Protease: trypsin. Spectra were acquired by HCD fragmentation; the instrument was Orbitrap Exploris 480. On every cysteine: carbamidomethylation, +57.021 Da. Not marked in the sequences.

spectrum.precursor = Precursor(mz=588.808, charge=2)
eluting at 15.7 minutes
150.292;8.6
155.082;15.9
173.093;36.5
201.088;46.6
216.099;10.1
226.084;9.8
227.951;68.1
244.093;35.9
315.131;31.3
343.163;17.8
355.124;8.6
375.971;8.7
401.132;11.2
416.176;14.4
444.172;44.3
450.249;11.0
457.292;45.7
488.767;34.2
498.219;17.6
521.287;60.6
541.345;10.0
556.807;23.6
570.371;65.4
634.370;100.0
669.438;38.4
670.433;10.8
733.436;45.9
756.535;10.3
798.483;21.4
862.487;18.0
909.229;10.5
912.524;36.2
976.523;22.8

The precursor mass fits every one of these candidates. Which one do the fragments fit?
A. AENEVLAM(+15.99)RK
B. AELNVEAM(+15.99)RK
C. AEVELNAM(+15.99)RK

Pick A, AENEVLAM(+15.99)RK. How many b and y ions match? 10 for A, 5 for B and 5 for C.

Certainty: 99%
Annotated peaks: 173.093 = a2, 201.088 = b2, 216.099 = internal-EN-CO, 226.084 = internal-EN-H2O, 244.093 = internal-EN, 315.131 = b3, 343.163 = internal-NEV, 416.176 = a4, 444.172 = b4, 450.249 = y3, 457.292 = y4-CH4SO, 488.767 = y8 2+, 521.287 = y4, 556.807 = prec-CH4SO 2+, 570.371 = y5-CH4SO, 634.370 = y5, 669.438 = y6-CH4SO, 733.436 = y6, 798.483 = y7-CH4SO, 862.487 = y7, 912.524 = y8-CH4SO, 976.523 = y8